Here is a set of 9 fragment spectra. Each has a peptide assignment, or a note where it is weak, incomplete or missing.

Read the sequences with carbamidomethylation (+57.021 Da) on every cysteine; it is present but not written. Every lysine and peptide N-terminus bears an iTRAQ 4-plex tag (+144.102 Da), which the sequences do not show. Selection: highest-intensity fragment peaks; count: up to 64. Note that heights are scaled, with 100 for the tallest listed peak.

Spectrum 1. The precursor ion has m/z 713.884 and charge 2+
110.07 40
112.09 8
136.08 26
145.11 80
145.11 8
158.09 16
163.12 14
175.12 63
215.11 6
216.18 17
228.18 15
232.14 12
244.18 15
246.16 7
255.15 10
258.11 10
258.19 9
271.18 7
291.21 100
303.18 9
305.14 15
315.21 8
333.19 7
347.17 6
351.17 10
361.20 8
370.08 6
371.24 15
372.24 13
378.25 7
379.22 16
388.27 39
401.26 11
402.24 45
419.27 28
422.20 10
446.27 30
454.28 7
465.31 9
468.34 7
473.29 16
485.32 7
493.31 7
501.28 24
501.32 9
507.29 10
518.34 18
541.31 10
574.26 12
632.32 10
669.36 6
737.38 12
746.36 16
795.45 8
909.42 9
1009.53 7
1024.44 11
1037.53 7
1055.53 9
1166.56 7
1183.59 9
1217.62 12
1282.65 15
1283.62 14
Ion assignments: 291.21: y_1+ +K; 419.27: y_2+ +Q; 518.34: y_3+ +V; 795.45: y_5+ +NY; 1055.53: y_7+ +EM; 1183.59: y_8+ +Q; 244.18: b_1+ +V; 372.24: b_2+ +Q; 501.28: b_3+ +E; 632.32: b_4+ +M; 746.36: b_5+ +N; 909.42: b_6+ +Y; 401.26: y_2-H2O+; 402.24: y_2-NH3+; 501.32: y_3-NH3+; 1166.56: y_8-NH3+; 216.18: a_1+; 473.29: a_3+; 136.08: immonium Y; 145.11: cleaved tag
Matches: {"VQEMNYVQK": "almost certain, 99%"}
Calculated mass: 1425.7530 Da

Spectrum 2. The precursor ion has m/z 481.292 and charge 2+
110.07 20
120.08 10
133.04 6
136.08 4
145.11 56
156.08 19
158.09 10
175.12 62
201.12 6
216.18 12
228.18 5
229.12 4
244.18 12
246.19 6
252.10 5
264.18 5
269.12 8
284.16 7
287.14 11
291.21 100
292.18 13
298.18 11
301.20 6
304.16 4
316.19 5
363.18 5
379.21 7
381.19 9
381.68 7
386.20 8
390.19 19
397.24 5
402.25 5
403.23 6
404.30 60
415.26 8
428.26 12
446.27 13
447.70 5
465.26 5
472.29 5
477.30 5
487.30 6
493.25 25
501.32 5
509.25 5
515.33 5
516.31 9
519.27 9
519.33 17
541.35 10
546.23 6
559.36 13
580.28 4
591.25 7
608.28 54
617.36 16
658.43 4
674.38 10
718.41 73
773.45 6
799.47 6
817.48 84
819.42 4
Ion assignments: 175.12: y_1+ +R; 304.16: y_2+ +E; 403.23: y_3+ +V; 516.31: y_4+ +L; 617.36: y_5+ +T; 718.41: y_6+ +T; 244.18: b_1+ +V; 446.27: b_3+ +TT; 559.36: b_4+ +L; 658.43: b_5+ +V; 158.09: y_1-NH3+; 287.14: y_2-NH3+; 386.20: y_3-NH3+; 428.26: b_3-H2O+; 541.35: b_4-H2O+; 216.18: a_1+; 472.29: precursor-H2O++; 298.18: int TTL-H2O; 316.19: int TTL; 415.26: int TTLV; 145.11: cleaved tag
Matches: {"VTTLVER": "almost certain, 99%"}
Calculated mass: 960.5726 Da

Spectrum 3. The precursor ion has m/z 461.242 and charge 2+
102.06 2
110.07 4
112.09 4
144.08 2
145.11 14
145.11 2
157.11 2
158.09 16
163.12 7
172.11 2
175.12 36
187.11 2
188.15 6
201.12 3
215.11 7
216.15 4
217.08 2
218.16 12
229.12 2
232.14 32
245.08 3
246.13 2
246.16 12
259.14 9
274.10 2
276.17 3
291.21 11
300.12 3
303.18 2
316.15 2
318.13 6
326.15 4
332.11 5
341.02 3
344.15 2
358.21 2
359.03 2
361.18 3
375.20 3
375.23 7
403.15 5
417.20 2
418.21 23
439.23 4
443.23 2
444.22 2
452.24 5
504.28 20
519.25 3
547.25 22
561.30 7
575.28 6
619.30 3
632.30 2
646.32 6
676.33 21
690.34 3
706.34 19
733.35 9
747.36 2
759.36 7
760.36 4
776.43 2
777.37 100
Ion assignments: 175.12: y_1+ +R; 276.17: y_2+ +T; 375.23: y_3+ +V; 504.28: y_4+ +E; 619.30: y_5+ +D; 706.34: y_6+ +S; 216.15: b_1+ +A; 303.18: b_2+ +S; 418.21: b_3+ +D; 547.25: b_4+ +E; 646.32: b_5+ +V; 747.36: b_6+ +T; 157.11: y_1-H2O+; 158.09: y_1-NH3+; 259.14: y_2-NH3+; 358.21: y_3-NH3+; 188.15: a_1+; 519.25: a_4+; 452.24: precursor-H2O++; 332.11: int SDE; 102.06: immonium E; 112.09: immonium R-NH3; 145.11: cleaved tag
Matches: {"ASDEVTR": "almost certain, 99%"}
Calculated mass: 920.4685 Da

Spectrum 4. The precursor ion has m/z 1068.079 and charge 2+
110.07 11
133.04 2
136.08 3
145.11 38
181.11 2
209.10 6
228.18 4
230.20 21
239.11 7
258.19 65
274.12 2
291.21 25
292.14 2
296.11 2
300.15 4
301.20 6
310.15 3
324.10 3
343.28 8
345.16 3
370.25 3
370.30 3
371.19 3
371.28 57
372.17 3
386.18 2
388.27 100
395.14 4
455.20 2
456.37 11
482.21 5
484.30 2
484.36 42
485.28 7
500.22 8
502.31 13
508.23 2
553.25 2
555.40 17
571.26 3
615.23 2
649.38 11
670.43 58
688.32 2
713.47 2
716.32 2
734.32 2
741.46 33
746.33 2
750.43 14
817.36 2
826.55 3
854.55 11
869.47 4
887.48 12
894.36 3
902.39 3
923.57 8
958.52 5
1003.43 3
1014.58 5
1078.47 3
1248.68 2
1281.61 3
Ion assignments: 291.21: y_1+ +K; 388.27: y_2+ +P; 502.31: y_3+ +N; 649.38: y_4+ +F; 750.43: y_5+ +T; 887.48: y_6+ +H; 958.52: y_7+ +A; 1281.61: y_9+ +CY; 258.19: b_1+ +L; 371.28: b_2+ +I; 484.36: b_3+ +L; 555.40: b_4+ +A; 670.43: b_5+ +D; 741.46: b_6+ +A; 854.55: b_7+ +L; 1014.58: b_8+ +C; 1248.68: b_10+ +YA; 370.25: y_2-H2O+; 484.30: y_3-H2O+; 485.28: y_3-NH3+; 869.47: y_6-H2O+; 230.20: a_1+; 343.28: a_2+; 456.37: a_3+; 713.47: a_6+; 826.55: a_7+; 181.11: int AH-CO; 209.10: int AH; 239.11: int HT; 274.12: int LC; 292.14: int AHT-H2O; 296.11: int CY-CO; 300.15: int LAD; 310.15: int AHT; 324.10: int CY; 345.16: int ALC; 371.19: int LADA; 372.17: int YAH; 386.18: int HTF; 395.14: int CYA; 500.22: int HTFN; 508.23: int ALCY; 110.07: immonium H; 133.04: immonium C(cam); 136.08: immonium Y; 145.11: cleaved tag
Matches: {"LILADALCYAHTFNPK": "almost certain, 99%"}
Calculated mass: 2134.1489 Da

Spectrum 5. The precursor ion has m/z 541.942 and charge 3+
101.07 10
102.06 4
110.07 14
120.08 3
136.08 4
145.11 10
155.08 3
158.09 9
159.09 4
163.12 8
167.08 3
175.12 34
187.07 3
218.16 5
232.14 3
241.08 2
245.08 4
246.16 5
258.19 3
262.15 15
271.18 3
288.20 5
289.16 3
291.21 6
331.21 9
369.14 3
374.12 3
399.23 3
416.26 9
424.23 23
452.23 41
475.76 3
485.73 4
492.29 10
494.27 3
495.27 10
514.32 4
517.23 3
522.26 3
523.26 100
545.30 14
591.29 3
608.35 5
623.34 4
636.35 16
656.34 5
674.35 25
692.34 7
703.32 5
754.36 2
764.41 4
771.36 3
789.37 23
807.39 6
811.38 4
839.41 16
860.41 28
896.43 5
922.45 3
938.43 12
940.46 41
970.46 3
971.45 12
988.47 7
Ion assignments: 175.12: y_1+ +R; 288.20: y_2+ +L; 416.26: y_3+ +Q; 545.30: y_4+ +E; 674.35: y_5+ +E; 789.37: y_6+ +D; 860.41: y_7+ +A; 988.47: y_8+ +Q; 232.14: b_1+ +S; 289.16: b_2+ +G; 452.23: b_3+ +Y; 523.26: b_4+ +A; 636.35: b_5+ +I; 764.41: b_6+ +Q; 158.09: y_1-NH3+; 271.18: y_2-NH3+; 399.23: y_3-NH3+; 656.34: y_5-H2O+; 771.36: y_6-H2O+; 970.46: y_8-H2O+; 971.45: y_8-NH3+; 485.73: y_8-H2O++; 424.23: a_3+; 495.27: a_4+; 608.35: a_5+; 187.07: int AD; 245.08: int DE; 374.12: int DEE; 101.07: immonium Q; 102.06: immonium E; 136.08: immonium Y; 145.11: cleaved tag
Matches: {"SGYAIQADEEQLR": "almost certain, 99%"}
Calculated mass: 1622.8022 Da

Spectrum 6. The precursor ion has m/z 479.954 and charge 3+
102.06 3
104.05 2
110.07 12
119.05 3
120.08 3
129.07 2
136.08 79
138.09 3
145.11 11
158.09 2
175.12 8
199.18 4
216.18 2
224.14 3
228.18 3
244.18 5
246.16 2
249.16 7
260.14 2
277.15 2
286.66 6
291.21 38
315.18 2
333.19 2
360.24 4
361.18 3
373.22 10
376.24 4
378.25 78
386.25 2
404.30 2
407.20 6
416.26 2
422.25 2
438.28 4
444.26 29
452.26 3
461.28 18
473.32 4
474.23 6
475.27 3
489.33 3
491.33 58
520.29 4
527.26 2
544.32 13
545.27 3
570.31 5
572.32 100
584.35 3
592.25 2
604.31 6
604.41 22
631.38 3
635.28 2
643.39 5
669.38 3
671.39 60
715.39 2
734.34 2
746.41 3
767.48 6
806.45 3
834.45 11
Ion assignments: 291.21: y_1+ +K; 378.25: y_2+ +S; 491.33: y_3+ +L; 604.41: y_4+ +I; 767.48: y_5+ +Y; 244.18: b_1+ +V; 373.22: b_2+ +E; 444.26: b_3+ +A; 572.32: b_4+ +Q; 671.39: b_5+ +V; 834.45: b_6+ +Y; 360.24: y_2-H2O+; 473.32: y_3-H2O+; 216.18: a_1+; 416.26: a_3+; 544.32: a_4+; 643.39: a_5+; 806.45: a_6+; 249.16: int YI-CO; 277.15: int YI; 102.06: immonium E; 136.08: immonium Y; 145.11: cleaved tag
Matches: {"VEAQVYILSK": "almost certain, 99%"}
Calculated mass: 1436.8483 Da

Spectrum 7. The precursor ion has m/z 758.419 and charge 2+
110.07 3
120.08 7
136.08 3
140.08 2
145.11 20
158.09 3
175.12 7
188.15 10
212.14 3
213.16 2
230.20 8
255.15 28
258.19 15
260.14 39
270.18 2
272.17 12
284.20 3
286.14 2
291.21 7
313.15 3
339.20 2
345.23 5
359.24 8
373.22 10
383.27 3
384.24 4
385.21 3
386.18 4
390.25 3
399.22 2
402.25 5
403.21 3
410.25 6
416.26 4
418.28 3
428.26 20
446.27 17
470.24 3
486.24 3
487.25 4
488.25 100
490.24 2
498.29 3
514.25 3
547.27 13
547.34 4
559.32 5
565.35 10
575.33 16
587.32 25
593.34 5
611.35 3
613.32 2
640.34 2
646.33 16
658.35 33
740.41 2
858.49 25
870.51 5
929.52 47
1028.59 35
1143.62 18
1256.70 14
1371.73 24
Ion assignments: 175.12: y_1+ +R; 272.17: y_2+ +P; 403.21: y_3+ +M; 490.24: y_4+ +S; 547.27: y_5+ +G; 646.33: y_6+ +V; 858.49: y_8+ +VL; 929.52: y_9+ +A; 1028.59: y_10+ +V; 1143.62: y_11+ +D; 1256.70: y_12+ +L; 260.14: b_1+ +D; 373.22: b_2+ +L; 488.25: b_3+ +D; 587.32: b_4+ +V; 658.35: b_5+ +A; 870.51: b_7+ +VL; 158.09: y_1-NH3+; 255.15: y_2-NH3+; 386.18: y_3-NH3+; 470.24: b_3-H2O+; 640.34: b_5-H2O+; 345.23: a_2+; 559.32: a_4+; 213.16: int VL; 270.18: int VAV; 284.20: int AVL; 286.14: int DVA; 383.27: int VAVL; 385.21: int DVAV; 399.22: int LDVA; 145.11: cleaved tag
Matches: {"DLDVAVLVGSMPR": "almost certain, 99%"}
Calculated mass: 1514.8248 Da

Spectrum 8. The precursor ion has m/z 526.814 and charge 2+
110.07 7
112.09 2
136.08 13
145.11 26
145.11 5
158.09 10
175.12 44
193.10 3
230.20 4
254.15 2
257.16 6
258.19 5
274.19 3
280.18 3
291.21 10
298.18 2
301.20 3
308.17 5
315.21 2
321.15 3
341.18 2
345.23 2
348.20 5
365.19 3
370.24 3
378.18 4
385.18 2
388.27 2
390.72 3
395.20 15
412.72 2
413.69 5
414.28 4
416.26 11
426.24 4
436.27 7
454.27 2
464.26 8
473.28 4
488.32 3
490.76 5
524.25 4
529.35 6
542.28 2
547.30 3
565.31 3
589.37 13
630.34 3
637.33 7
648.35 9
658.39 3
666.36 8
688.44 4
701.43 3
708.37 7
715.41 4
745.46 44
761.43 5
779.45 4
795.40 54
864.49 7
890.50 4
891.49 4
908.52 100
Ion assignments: 175.12: y_1+ +R; 274.19: y_2+ +V; 488.32: y_4+ +TI; 589.37: y_5+ +T; 688.44: y_6+ +V; 745.46: y_7+ +G; 308.17: b_1+ +Y; 365.19: b_2+ +G; 464.26: b_3+ +V; 565.31: b_4+ +T; 666.36: b_5+ +T; 779.45: b_6+ +I; 158.09: y_1-NH3+; 257.16: y_2-NH3+; 370.24: y_3-NH3+; 547.30: b_4-H2O+; 648.35: b_5-H2O+; 761.43: b_6-H2O+; 280.18: a_1+; 436.27: a_3+; 112.09: immonium R-NH3; 136.08: immonium Y; 145.11: cleaved tag
Matches: {"YGVTTIVR": "about even, 50%", "YGVTTLVR": "about even, 50%"}
Mass alone cannot separate the I and L versions.

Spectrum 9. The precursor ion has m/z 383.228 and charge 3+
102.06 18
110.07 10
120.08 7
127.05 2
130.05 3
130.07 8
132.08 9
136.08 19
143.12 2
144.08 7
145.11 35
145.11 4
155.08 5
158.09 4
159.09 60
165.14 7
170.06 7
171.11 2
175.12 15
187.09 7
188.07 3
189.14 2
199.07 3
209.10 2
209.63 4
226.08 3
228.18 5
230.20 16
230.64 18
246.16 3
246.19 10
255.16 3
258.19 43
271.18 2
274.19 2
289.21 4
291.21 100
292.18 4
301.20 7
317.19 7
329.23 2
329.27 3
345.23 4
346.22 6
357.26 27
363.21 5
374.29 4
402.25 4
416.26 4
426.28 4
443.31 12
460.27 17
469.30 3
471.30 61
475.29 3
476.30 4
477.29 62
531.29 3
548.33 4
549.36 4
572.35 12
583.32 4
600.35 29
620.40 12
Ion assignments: 291.21: y_1+ +K; 477.29: y_2+ +W; 548.33: y_3+ +A; 258.19: b_1+ +L; 357.26: b_2+ +V; 471.30: b_3+ +N; 600.35: b_4+ +E; 274.19: y_1-NH3+; 460.27: y_2-NH3+; 230.64: y_2-NH3++; 583.32: b_4-NH3+; 230.20: a_1+; 329.27: a_2+; 443.31: a_3+; 572.35: a_4+; 102.06: immonium E; 159.09: immonium W; 145.11: cleaved tag
Matches: {"LVNEAWK": "highly likely, 95%"}
Calculated mass: 1146.6641 Da

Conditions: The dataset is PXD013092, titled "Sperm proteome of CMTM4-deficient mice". The sample derives from Mus musculus. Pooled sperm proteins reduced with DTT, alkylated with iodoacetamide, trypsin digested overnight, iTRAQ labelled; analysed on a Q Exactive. The sample: material: sperm; itraq mix: Cmtm4 knockout and wild type. Cleaved with trypsin. The spectra were recorded on Q Exactive.